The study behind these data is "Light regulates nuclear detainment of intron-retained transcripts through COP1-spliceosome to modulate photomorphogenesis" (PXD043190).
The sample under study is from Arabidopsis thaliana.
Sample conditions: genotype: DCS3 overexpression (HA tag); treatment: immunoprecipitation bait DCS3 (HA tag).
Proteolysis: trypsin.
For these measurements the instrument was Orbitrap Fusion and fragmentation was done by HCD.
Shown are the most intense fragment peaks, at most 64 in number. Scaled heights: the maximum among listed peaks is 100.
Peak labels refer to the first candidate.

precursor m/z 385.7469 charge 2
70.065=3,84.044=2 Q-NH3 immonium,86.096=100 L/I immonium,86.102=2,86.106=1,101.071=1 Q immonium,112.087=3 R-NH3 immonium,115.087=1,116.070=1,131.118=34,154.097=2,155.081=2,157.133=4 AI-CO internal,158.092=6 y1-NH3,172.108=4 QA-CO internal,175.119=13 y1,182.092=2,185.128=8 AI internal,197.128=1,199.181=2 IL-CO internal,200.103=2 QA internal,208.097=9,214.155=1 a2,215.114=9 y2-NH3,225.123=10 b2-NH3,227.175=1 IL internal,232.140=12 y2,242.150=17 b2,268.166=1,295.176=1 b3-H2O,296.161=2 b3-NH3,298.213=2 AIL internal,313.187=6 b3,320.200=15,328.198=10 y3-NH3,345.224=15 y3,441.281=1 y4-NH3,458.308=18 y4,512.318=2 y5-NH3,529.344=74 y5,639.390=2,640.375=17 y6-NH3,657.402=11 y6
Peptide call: LQAILGR
Confidence in the match: almost certain, 99%
PTMs: none
Calculated mass: 769.4810 Da
Bond coverage: 6 of 6
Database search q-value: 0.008
Neutral mass: 769.479 Da
Stretches of unproven order: none